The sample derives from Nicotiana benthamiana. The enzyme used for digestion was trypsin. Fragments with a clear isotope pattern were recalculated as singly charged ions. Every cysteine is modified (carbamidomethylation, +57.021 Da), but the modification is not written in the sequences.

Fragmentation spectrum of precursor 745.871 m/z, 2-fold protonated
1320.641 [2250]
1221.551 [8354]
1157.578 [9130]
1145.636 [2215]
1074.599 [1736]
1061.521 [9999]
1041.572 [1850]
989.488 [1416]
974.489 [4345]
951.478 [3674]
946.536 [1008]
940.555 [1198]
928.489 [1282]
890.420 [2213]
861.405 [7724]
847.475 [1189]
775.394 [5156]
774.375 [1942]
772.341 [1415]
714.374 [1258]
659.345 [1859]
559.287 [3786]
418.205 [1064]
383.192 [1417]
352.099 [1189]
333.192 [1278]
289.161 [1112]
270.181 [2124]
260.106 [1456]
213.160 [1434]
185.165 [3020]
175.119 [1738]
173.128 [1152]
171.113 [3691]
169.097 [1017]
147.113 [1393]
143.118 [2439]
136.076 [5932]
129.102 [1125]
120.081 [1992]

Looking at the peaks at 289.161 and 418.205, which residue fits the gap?
The residue mass of glutamate (E) is 129.043, which matches the gap of 129.044.

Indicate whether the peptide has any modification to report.
Nope.

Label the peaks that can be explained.
175.119 -> y1; 289.161 -> y2; 418.205 -> y3; 659.345 -> y5; 774.375 -> y6; 861.405 -> y7; 974.489 -> y8; 1061.521 -> y9; 1221.551 -> y10; 171.113 -> b2; 270.181 -> b3; 143.118 -> a2; 185.165 -> internal-LV-CO; 213.160 -> internal-LV; 260.106 -> internal-VC

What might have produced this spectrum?
GLVCSLSDQIENR (confidence 99%)